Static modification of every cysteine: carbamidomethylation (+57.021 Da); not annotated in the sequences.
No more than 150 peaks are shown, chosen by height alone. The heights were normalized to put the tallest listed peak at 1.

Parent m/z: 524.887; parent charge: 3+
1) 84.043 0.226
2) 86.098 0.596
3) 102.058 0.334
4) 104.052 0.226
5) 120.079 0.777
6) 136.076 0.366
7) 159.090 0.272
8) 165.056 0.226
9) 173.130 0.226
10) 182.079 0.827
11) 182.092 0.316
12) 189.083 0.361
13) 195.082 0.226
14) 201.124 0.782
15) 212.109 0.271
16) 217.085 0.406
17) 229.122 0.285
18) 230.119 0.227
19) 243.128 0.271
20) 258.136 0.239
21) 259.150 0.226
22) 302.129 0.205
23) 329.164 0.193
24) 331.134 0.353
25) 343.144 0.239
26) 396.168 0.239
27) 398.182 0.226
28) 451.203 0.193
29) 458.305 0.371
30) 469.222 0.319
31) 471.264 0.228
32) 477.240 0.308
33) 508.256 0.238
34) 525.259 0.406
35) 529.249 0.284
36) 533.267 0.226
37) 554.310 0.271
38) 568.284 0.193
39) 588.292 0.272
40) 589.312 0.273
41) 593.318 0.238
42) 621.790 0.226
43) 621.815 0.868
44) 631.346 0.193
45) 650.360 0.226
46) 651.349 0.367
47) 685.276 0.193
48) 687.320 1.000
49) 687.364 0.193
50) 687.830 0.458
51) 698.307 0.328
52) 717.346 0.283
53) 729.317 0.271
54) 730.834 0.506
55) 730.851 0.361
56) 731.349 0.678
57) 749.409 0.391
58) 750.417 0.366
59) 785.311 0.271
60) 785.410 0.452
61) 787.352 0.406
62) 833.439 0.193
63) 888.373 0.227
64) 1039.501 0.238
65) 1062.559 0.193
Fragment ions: 84.043 = Imm-E-H2O; 120.079 = Imm-F; 136.076 = Imm-Y; 159.090 = Imm-W; 182.079 = y1; 217.085 = b2; 888.373 = y8
What it could be:
  SEAPNWATQDSGFY (weak, 60%)
Precursor neutral mass: 1571.639 Da

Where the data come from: The origin of the sample is Homo sapiens. The peptides result from digestion with trypsin. MS used: TripleTOF 5600.